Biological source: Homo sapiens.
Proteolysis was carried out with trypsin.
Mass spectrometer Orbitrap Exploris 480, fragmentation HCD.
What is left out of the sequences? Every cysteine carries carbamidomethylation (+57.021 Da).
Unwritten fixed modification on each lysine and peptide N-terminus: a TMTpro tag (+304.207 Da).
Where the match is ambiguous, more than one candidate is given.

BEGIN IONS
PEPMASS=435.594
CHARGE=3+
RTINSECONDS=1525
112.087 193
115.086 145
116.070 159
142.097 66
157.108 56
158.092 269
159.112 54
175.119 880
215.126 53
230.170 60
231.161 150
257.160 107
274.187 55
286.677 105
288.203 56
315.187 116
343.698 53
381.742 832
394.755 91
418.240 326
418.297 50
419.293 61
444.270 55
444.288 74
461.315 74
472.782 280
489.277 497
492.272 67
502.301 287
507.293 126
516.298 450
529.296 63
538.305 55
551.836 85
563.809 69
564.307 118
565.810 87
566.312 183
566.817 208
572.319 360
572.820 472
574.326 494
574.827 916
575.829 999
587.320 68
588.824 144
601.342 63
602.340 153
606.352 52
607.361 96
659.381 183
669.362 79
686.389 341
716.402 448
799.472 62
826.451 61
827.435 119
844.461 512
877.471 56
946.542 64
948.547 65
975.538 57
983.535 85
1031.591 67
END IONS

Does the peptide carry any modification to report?
No modification to report.

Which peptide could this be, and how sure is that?
RQGGLAGSVR
P(correct): 99%
Other possibilities: nothing close

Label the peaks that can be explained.
mz,ion
175.119,y1
844.461,y9
489.277,y5
516.298,b8²⁺
716.402,y8
686.389,b4-NH3
418.240,y4
472.782,b7²⁺
158.092,y1-NH3
112.087,immonium R-NH3
659.381,y7
231.161,b1²⁺
507.293,b8-H2O²⁺
827.435,y9-NH3
315.187,b3-NH3²⁺
257.160,y2-NH3
286.677,b2-NH3²⁺
461.315,b1
1031.591,b8
799.472,b5-NH3
826.451,y9-H2O
157.108,y1-H2O
444.270,b6²⁺
274.187,y2
343.698,b4-NH3²⁺

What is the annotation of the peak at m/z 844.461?
For m/z 844.461, the assignment is y9: the last 9 residues (QGGLAGSVR), charge 1+.

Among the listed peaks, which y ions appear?
y1, y2, y4, y5, y7, y8 and y9.